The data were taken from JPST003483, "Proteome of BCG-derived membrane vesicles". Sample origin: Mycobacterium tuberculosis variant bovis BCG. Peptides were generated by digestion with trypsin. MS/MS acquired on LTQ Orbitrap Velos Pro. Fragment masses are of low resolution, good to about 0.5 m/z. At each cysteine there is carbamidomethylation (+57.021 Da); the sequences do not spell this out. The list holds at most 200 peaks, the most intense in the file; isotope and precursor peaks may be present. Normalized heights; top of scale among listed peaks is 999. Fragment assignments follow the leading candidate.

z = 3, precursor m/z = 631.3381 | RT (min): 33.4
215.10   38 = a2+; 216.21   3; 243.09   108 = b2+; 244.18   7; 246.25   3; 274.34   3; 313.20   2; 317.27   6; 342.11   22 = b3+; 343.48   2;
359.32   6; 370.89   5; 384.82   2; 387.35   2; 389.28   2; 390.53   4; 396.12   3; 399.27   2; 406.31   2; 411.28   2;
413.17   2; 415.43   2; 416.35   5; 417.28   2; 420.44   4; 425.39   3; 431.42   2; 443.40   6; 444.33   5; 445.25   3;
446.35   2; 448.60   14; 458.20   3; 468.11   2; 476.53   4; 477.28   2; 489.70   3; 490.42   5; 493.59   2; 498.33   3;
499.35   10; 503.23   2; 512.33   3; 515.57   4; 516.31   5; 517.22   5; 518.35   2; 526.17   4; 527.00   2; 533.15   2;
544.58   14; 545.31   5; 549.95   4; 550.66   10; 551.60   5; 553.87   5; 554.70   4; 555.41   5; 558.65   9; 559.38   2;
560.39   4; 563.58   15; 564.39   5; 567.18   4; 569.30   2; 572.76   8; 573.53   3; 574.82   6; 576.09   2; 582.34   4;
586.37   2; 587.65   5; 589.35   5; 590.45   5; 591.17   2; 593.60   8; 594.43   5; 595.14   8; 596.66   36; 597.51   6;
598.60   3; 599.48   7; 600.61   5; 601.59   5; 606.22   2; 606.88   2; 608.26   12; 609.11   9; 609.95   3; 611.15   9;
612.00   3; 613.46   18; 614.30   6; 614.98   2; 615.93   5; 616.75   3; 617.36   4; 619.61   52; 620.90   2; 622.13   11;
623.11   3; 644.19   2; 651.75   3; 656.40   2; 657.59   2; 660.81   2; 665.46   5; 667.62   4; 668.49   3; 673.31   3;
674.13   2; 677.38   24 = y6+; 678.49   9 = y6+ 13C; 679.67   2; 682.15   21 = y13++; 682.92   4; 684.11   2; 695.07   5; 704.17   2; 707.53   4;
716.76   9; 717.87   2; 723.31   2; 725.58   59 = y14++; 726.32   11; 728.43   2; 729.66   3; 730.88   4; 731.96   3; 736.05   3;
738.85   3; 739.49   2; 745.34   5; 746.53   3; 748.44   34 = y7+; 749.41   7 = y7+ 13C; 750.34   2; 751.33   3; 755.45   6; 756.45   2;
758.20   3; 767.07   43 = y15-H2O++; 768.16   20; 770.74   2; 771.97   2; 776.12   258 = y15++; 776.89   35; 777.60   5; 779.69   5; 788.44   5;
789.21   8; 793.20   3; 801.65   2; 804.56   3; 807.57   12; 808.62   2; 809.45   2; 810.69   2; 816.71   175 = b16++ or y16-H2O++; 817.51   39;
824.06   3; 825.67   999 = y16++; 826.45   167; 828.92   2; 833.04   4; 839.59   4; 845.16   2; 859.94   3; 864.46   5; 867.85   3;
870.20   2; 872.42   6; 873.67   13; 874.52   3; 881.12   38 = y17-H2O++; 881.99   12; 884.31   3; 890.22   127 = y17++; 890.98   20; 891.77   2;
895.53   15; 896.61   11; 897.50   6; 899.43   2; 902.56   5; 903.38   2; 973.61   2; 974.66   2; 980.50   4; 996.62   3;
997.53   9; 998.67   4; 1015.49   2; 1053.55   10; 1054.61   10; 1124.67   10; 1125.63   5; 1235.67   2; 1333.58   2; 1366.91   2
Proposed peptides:
  IEVTSTHAGTFANFVGLK: firm, 99%
Modifications: none
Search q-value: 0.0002
Source protein: Probable arabinosyltransferase B (embB, P9WNL7)
Position in protein: 148-165
Observed mass: 1890.992 Da
Stretches of unproven order: T6-F11, N13-K18